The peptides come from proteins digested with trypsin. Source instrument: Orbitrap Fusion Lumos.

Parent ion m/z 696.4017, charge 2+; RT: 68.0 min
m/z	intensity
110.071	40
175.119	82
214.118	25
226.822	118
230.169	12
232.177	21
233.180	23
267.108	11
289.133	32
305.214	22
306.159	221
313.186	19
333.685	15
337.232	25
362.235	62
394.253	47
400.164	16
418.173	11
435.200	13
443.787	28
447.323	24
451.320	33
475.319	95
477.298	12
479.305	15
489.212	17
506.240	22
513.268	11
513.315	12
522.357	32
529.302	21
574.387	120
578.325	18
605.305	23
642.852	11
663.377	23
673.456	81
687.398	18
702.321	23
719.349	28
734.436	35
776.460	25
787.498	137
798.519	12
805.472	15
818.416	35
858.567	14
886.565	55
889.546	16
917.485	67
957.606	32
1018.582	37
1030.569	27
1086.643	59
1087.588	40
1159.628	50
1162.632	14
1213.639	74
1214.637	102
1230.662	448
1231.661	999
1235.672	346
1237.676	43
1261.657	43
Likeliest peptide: (tmtpro)-GIVVNVAEMR
P(correct): 0.99
Backbone bonds with an ion: 9 of 9
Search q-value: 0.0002
Measured neutral mass: 1390.789 Da
Annotation: {"y2": 306.16, "b5": 787.50, "b3": 574.39, "b2": 475.32, "y1": 175.12, "b4": 673.46, "y8": 917.49, "b1": 362.24, "b8": 1086.64, "b6": 886.57, "y7": 818.42, "b7": 957.61, "y2-NH3": 289.13, "y6": 719.35, "y9": 1030.57, "a2": 447.32, "y5": 605.31, "y6-NH3": 702.32, "cleaved tag": 305.21, "y4": 506.24, "internal-VVN": 313.19, "precursor-H2O^2+": 687.40, "y4-NH3": 489.21, "a6": 858.57, "y3": 435.20, "y3-NH3": 418.17}
Probably co-isolated: (tmtpro)-TAWLLEHEAPDAK(tmtpro), charge 3, m/z 697.06; its peaks: y1 451.32, b2 477.30, y2 522.36, b3 663.38, y4 734.44, b4 776.46, y5 805.47, b5 889.55, b6 1018.58